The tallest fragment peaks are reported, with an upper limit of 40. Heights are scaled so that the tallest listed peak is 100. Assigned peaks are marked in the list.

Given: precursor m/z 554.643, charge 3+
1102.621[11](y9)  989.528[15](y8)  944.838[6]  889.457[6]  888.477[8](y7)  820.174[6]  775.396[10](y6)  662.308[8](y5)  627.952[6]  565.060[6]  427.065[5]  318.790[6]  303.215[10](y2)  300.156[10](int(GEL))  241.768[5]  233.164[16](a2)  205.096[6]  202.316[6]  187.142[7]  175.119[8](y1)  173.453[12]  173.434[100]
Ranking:
- IFGELITLLEDDKR [0.99]
Molecular formula: C75H124N18O24
Matched intensity: 35%
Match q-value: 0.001
Protein match: Restriction enzyme (CD630_20940, Q188G1)
Protein positions: 447-460
Precursor neutral mass: 1660.907 Da
Stretches of unproven order: I1-L5, E10-D12

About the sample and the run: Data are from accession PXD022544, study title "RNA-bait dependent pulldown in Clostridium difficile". Species of origin: Clostridioides difficile 630. Experimental condition: strain: 630; material: cell lysate; extract: RNA-bait pull-down eluate (streptavidin beads). The proteins had been digested by trypsin. Run on Orbitrap Fusion, fragmented with HCD.